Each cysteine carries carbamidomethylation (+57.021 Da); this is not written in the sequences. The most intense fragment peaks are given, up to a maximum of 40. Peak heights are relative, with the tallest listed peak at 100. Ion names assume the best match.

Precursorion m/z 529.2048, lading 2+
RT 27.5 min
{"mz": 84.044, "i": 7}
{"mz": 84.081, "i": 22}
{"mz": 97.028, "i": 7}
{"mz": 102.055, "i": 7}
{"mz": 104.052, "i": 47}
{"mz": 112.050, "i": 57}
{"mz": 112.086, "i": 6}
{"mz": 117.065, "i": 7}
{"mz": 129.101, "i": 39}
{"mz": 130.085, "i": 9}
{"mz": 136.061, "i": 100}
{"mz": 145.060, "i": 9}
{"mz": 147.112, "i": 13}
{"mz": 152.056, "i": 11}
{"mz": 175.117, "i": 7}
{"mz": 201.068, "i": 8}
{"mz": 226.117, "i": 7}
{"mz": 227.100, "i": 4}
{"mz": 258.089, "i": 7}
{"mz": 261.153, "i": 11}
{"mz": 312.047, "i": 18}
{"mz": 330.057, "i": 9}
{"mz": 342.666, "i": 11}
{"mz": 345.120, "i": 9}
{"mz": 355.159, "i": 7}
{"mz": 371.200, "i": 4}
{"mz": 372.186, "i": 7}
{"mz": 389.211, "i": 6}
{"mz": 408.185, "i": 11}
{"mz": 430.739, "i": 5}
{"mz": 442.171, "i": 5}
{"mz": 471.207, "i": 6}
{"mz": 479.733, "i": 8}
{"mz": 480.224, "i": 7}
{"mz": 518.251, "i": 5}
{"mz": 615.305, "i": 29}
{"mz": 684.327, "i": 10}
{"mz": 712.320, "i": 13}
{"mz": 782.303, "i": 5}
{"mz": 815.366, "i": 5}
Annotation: 147.112 [y1], 261.153 [y2], 389.211 [y3], 518.251 [y4], 615.305 [y5], 782.303 [y6], 145.060 [b2], 129.101 [y1-H2O], 130.085 [y1-NH3], 371.200 [y3-H2O], 372.186 [y3-NH3], 684.327 [y6-H3PO4], 342.666 [y6-H3PO4²⁺], 815.366 [y7-H3PO4], 408.185 [y7-H3PO4²⁺], 258.089 [b3-H2O], 345.120 [b4-H3PO4], 442.171 [b5-H3PO4], 117.065 [a2], 355.159 [int PEQ], 84.044 [imm(E-H2O)], 84.081 [imm(K-NH3)], 102.055 [imm(E)], 104.052 [imm(M)]
Candidate sequences:
1. SGMS[Phospho]PEQNK [confident, 99%]
Mods: phosphorylation on S4; Monoisotopic mass: 1056.3947 Da; Share of listed intensity explained: 52%; Backbone bonds with an ion: 7 of 8; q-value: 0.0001; Organism: Rattus norvegicus; Order not shown by the fragments: S1-G2

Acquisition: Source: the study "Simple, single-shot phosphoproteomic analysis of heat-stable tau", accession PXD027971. The study's record names Macaca mulatta and Rattus norvegicus. Proteins were digested with trypsin. The measurements were made on Q Exactive.